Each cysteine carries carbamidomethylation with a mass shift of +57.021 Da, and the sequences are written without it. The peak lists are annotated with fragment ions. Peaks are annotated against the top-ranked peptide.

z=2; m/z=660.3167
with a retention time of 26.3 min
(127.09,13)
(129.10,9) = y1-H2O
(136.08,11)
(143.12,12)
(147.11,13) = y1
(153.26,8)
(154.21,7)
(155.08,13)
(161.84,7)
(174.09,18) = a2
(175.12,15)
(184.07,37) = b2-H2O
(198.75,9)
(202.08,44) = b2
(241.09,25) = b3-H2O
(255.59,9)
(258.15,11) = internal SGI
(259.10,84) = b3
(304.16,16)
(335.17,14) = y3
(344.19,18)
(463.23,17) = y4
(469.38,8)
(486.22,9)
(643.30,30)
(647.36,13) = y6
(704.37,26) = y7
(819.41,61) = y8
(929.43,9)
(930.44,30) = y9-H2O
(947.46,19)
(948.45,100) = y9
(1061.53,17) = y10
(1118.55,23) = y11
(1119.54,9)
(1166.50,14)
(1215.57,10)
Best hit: NSGIEN(+0.98)GALQGMK, almost certain, 99%
Molecular formula: C53H90N16O21S
Calculated mass: 1318.6187 Da
Mass error: +0.1 ppm
Intensity explained: 69%
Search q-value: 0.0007
Protein: Decorin (Dcn, Q01129)
Protein positions: 183-195
Organism: Rattus norvegicus
Precursor neutral mass: 1318.619 Da
Residues the ladder does not order: N1-S2, A8-L9, G11-M12

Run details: The biological material was derived from Rattus norvegicus. Conditions of this sample: material: decellularized polycaprolactone fiber reinforced biotube. Enzyme used for proteolysis: trypsin. Instrument: Orbitrap Fusion (fragmentation by HCD).